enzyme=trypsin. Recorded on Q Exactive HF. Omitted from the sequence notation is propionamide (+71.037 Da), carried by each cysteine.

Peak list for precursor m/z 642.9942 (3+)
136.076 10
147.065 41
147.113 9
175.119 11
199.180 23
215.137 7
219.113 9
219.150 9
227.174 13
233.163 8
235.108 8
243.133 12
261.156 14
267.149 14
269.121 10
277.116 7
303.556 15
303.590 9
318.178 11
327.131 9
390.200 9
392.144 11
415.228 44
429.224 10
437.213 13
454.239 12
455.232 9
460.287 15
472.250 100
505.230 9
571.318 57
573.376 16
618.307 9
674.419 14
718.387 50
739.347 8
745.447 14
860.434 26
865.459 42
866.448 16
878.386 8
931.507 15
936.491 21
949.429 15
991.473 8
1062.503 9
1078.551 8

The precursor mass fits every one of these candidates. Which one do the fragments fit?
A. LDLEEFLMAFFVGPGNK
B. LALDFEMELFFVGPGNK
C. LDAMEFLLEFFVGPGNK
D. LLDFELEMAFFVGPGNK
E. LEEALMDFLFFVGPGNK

(D)

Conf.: 0.99
Fragment ions: y1 147.113, y2 261.156, y3 318.178, y4 415.228, y5 472.250, y6 571.318, y7 718.387, y8 865.459, y9 936.491, b2 227.174, b5 618.307, b7 860.434, b8 991.473, b9 1062.503, y5-NH3 455.232, a2 199.180, internal-EL-CO 215.137, internal-AF 219.113, internal-EL 243.133, internal-PGN 269.121, internal-FE 277.116, internal-FEL 390.200, internal-DFE 392.144, internal-LDFE 505.230